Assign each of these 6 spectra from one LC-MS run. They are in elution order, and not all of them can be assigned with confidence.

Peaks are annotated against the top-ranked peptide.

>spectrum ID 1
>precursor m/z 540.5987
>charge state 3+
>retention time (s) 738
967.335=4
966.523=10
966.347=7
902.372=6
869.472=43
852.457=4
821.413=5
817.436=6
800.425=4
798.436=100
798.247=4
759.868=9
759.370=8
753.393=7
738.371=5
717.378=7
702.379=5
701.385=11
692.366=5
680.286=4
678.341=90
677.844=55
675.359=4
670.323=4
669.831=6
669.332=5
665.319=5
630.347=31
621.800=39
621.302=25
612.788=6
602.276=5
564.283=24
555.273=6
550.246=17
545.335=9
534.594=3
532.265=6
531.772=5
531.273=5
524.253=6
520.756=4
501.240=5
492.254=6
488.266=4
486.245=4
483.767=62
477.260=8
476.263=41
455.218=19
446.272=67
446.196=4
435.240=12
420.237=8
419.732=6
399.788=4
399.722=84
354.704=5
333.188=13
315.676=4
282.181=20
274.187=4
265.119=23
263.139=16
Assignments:
y11^2+ 678.341
y10^2+ 621.800
y9^2+ 564.283
b2 265.119
y12^2+ 759.868
y6^2+ 419.732
y9-H2O^2+ 555.273
y11-NH3^2+ 669.831
y10-H2O^2+ 612.788
y11-H2O^2+ 669.332
y8^2+ 520.756
parent-H2O^3+ 534.594
Top candidate: TYLN[Deamidated]SSDREHLQR 0.60; alternatively TYLNSSDREHLQR with an M+1 precursor 0.35

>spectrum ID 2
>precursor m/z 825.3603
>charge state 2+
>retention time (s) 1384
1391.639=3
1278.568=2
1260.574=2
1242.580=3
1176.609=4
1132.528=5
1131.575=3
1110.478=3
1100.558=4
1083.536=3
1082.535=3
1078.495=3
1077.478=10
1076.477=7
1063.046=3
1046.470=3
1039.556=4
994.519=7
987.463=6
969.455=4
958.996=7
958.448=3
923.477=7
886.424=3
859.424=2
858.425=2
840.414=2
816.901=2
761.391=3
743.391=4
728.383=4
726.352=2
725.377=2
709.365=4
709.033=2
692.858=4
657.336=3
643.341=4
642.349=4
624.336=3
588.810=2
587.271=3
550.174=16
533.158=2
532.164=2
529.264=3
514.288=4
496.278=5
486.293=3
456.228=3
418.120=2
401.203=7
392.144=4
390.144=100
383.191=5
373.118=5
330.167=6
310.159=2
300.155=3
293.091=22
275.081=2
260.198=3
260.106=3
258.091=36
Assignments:
y3 390.144
internal-C[Carbamidomethyl]P 258.091
y2 293.091
y4 550.174
b4 401.203
b3 330.167
b9 987.463
y3-NH3 373.118
b5-H2O 496.278
b4-H2O 383.191
b5 514.288
b6 642.349
b7 743.391
b9-H2O 969.455
b10 1100.558
b11-H2O 1242.580
b6-H2O 624.336
b10-H2O iso1 1083.536
b10-H2O 1082.535
a5 486.293
internal-LDA 300.155
b8 858.425
b8 iso1 859.424
internal-C[Carbamidomethyl]PC[Carbamidomethyl] 418.120
b11 1260.574
b7-H2O 725.377
b8-H2O 840.414
y2-H2O 275.081
y4-H2O 532.164
Top candidate: TLDALQTDELC[Carbamidomethyl]PC[Carbamidomethyl]N 0.99
PTMs: carbamidomethylation on C11 and carbamidomethylation on C13 | Intensity explained: 67% | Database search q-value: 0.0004 | Peptide ends: one end was not made by the enzyme | Stretches of unproven order: T1-D3, C13-N14

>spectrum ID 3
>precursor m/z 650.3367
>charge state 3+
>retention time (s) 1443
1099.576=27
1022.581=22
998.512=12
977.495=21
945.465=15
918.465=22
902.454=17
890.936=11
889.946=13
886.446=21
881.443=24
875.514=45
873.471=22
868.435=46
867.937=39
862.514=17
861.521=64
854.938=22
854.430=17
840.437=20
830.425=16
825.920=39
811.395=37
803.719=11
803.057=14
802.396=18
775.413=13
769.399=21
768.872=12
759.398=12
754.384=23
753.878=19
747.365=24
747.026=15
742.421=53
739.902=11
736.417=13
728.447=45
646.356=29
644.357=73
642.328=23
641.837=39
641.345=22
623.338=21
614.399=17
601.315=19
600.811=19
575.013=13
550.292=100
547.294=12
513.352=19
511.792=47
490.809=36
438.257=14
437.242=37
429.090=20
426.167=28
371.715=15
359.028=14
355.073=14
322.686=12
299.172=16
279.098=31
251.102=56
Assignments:
y15^2+ 825.920
y17^2+ 918.465
y16^2+ iso1 854.938
y9 977.495
y7 769.399
y8 840.437
y16^2+ 854.430
b3 299.172
y14^2+ 739.902
Top candidate: LQGD[Carbamidomethyl]GLAFIHAGGTLHER 0.30

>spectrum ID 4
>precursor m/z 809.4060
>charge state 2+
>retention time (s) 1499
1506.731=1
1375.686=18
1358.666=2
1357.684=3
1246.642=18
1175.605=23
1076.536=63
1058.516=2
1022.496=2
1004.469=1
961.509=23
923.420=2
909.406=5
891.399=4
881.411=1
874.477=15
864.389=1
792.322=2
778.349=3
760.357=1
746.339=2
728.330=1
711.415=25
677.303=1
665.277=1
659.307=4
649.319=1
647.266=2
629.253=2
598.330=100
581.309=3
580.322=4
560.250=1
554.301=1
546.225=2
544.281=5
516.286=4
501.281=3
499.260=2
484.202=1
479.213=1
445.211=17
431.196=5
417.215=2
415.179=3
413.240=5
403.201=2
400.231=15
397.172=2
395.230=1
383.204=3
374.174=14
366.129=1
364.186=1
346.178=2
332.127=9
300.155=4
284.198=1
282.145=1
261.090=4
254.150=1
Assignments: nothing assigned
Top candidate: unknown

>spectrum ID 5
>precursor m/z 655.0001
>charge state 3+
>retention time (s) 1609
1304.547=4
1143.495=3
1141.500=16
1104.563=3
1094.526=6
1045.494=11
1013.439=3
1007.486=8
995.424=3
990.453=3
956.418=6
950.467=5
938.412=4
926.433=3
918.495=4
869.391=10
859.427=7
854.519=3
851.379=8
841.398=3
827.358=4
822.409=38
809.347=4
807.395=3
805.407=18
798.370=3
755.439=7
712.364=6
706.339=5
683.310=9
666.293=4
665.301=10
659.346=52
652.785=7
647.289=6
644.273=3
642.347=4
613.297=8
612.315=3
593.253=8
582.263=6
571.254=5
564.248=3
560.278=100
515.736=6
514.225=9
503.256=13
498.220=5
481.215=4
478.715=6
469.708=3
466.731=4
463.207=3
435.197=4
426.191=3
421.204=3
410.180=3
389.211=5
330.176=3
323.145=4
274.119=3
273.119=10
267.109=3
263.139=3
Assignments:
b7 805.407
y9 1045.494
y4 514.225
y5 613.297
y7 859.427
y6 712.364
b8 918.495
b6 642.347
b10 1104.563
Top candidate: VLKDEGYIGEFVVHEQT 0.90
PTMs: none | Intensity explained: 13% | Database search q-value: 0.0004 | Protein's organism: Myxococcus xanthus | Peptide ends: one end was not made by the enzyme | Stretches of unproven order: V1-G6, G9-E10, H14-T17

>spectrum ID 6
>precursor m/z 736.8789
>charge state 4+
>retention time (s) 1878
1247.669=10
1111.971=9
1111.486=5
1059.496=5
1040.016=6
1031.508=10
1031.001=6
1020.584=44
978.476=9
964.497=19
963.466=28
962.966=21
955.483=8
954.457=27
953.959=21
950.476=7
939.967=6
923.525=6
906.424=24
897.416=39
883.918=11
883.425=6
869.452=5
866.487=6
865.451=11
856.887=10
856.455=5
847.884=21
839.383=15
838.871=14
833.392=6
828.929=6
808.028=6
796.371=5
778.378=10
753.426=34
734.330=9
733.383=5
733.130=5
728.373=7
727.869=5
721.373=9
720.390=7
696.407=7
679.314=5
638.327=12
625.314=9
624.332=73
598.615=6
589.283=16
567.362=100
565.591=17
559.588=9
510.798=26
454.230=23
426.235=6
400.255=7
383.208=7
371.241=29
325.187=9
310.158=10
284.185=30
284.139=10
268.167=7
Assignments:
y5 567.362
y10 1020.584
b15-H2O^2+ 897.416
y7 753.426
y5^2+ 284.185
y3 371.241
b16^2+ iso1 963.466
b16-NH3^2+ 954.457
y10^2+ 510.798
b15^2+ 906.424
internal-PGLGE 454.230
b14-H2O^2+ 847.884
b16-H2O^2+ 953.959
b16^2+ 962.966
b14^2+ 856.887
b18-H2O^2+ iso1 1031.508
internal-PGLG 325.187
internal-LPG 268.167
y6 696.407
y9 923.525
b18-H2O^2+ 1031.001
Top candidate: EPGADEHALDHVSK[Biotin]VLPGLGEPVPVR 0.30

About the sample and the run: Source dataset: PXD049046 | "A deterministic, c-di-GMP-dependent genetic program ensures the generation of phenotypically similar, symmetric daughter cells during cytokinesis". Species of origin: Myxococcus xanthus. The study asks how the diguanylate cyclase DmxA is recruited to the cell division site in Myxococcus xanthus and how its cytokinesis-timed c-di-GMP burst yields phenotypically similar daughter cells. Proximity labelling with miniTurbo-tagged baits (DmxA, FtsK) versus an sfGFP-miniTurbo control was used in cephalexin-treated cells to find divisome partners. Experimental condition: material: cells; treatment: biotin 100 µM and cephalexin 35 µg/ml; time: 4 h; medium: 1% CTT liquid medium; extract: streptavidin enrichment of biotinylated proteins, on-bead tryptic digest. The digest was prepared with trypsin. Recorded with HCD fragmentation (instrument: Orbitrap Exploris 480).